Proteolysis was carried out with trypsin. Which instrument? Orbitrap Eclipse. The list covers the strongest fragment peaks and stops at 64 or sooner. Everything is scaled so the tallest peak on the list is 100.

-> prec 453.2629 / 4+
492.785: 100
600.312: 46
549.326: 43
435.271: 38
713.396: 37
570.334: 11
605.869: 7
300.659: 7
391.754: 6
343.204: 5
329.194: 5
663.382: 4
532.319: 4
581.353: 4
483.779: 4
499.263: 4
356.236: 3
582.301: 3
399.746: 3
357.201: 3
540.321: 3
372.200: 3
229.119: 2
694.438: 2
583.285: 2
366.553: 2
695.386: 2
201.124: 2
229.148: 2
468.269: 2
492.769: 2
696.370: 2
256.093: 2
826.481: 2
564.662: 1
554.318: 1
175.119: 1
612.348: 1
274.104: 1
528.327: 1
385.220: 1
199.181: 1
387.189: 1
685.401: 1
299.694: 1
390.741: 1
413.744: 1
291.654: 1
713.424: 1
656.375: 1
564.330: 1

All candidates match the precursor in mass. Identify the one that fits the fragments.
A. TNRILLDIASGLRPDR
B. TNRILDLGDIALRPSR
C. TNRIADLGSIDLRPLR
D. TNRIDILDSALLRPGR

It is D, TNRIDILDSALLRPGR. Matched b and y ions by option: 13 for A, 12 for B, 6 for C and 20 for D.

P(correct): 99%
Peaks accounted for: 175.119 (y1), 201.124 (int ID-CO), 229.119 (int ID), 256.093 (int DSA-H2O), 274.104 (int DSA), 291.654 (b5-H2O++), 299.694 (y5++), 300.659 (b5++), 329.194 (y3), 356.236 (y6++), 357.201 (b6++), 366.553 (y10+++), 372.200 (b3), 385.220 (int RID), 387.189 (int LDSA), 391.754 (y7++), 413.744 (b7++), 435.271 (y8++), 468.269 (y4-NH3), 483.779 (y9-H2O++), 492.785 (y9++), 499.263 (int NRID), 532.319 (y14+++), 540.321 (y10-H2O++), 549.326 (y10++), 570.334 (y15+++), 581.353 (y5-NH3), 582.301 (b5-H2O), 583.285 (b5-NH3), 600.312 (b5), 605.869 (y11++), 663.382 (b12++), 685.401 (a6), 694.438 (y6-NH3), 695.386 (b6-H2O), 696.370 (b6-NH3), 713.396 (b6), 826.481 (b7)